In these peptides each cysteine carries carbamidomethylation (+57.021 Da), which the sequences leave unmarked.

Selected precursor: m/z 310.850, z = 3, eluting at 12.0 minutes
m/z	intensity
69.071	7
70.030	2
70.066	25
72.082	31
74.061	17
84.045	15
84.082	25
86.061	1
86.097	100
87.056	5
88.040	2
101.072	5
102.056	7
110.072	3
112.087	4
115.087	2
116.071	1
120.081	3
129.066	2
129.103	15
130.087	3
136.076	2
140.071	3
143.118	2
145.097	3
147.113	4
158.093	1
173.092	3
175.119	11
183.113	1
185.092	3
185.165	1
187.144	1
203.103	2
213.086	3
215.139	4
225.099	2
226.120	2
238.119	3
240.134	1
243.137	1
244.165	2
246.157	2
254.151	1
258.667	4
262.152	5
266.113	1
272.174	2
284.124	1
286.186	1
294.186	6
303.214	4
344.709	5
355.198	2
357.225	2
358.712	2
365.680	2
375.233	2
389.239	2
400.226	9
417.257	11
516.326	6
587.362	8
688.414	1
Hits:
  IETAVNKR [99%]
Monoisotopic mass: 929.5294 Da
Intensity explained: 69%
Cleavages seen: 6 of 7
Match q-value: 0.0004
Measured neutral mass: 929.528 Da
Matched peaks:
175.119	y(1)
303.214	y(2)
417.257	y(3)
516.326	y(4)
258.667	y(4)++
587.362	y(5)
294.186	y(5)++
688.414	y(6)
344.709	y(6)++
243.137	b(2)
158.093	y(1)-NH3
286.186	y(2)-NH3
400.226	y(3)-NH3
215.139	a(2)
145.097	internal-TA-CO
173.092	internal-TA
72.082	immonium V
74.061	immonium T
84.045	immonium E-H2O
84.082	immonium K-NH3
86.097	immonium L/I
87.056	immonium N
102.056	immonium E
112.087	immonium R-NH3

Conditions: Digestion: trypsin. Acquisition details: instrument Q Exactive HF, fragmentation HCD.